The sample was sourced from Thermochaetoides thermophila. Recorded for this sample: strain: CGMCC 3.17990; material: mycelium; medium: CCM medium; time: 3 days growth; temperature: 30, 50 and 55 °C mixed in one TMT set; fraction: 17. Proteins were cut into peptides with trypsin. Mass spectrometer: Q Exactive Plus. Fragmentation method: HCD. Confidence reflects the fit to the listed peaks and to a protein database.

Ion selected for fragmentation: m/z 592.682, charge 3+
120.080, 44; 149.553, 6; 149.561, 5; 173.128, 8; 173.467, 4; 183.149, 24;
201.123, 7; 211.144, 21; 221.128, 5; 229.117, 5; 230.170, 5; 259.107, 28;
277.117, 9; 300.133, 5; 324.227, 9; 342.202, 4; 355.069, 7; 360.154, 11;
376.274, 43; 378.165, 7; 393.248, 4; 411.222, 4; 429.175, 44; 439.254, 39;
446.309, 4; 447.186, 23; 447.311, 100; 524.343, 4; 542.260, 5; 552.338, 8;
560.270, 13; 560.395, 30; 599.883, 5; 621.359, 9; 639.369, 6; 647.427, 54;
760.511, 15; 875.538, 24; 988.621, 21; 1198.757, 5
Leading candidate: [Acetyl]-SFTSIPILDLSLAK[TMT6plex] [0.99]
Modified residues: acetylation on the N-terminus and a TMT 6/10/11-plex tag on K14
Elemental formula: C80[13C]4H139N16[15N]O24
Monoisotopic mass: 1775.0283 Da
Matched intensity: 84%
Bonds covered: 10 of 13
From protein: Fe2OG dioxygenase domain-containing protein (CTHT_0058300, G0SCS9)
Position in protein: 2-15
Order not fixed by the main ion series: S1-F2, S4-I5, P6-I7
Peaks accounted for:
120.080, 44 (immonium F); 149.553, 6 (?); 149.561, 5 (?); 173.128, 8 (int(SI-CO)); 173.467, 4 (?); 183.149, 24 (int(IP-CO));
201.123, 7 (int(SI)); 211.144, 21 (int(IP)); 221.128, 5 (?); 229.117, 5 (int(LD)); 230.170, 5 (whole tag); 259.107, 28 (b(2)-H2O);
277.117, 9 (b(2)); 300.133, 5 (?); 324.227, 9 (int(IPI)); 342.202, 4 (int(ILD)); 355.069, 7 (?); 360.154, 11 (b(3)-H2O);
376.274, 43 (y(1)); 378.165, 7 (b(3)); 393.248, 4 (?); 411.222, 4 (?); 429.175, 44 (?); 439.254, 39 (int(PILD));
446.309, 4 (?); 447.186, 23 (b(4)-H2O); 447.311, 100 (y(2)); 524.343, 4 (?); 542.260, 5 (?); 552.338, 8 (int(PILDL));
560.270, 13 (b(5)-H2O); 560.395, 30 (y(3)); 599.883, 5 (y(9)++); 621.359, 9 (?); 639.369, 6 (int(PILDLS)); 647.427, 54 (y(4));
760.511, 15 (y(5)); 875.538, 24 (y(6)); 988.621, 21 (y(7)); 1198.757, 5 (y(9))